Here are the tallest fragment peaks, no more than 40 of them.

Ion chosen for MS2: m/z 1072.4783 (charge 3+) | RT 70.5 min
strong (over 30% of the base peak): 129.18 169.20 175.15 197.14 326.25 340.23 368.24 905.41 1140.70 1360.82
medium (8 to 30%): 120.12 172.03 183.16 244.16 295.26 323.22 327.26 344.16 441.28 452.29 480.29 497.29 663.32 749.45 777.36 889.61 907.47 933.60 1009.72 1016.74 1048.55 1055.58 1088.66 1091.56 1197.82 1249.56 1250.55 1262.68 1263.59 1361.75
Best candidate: [Carbamidomethyl]-GGPVEPVEDFTDFEKDFGTWQNSASQDR
Estimated confidence: 35%
Other possibilities: nothing close
Measured neutral mass: 3214.413 Da
Peak assignments:
y1	175.15
y6	663.32
y7	777.36
y8	905.41
y9	1091.56
y11	1249.56
y20++	1197.82
y23+++	907.47
b2	172.03
b4	368.24
b5	497.29
a4	340.23
imm(F)	120.12
y11 isotope	1250.55

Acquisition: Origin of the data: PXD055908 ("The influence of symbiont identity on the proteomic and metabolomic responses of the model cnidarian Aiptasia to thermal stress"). Species: Exaiptasia diaphana. Conditions of this sample: material: host tissue fraction (symbionts removed). The digest was prepared with trypsin. The spectra come from Orbitrap Fusion Lumos, and fragmentation was by HCD. Expect fragment mass errors of up to 0.5 m/z.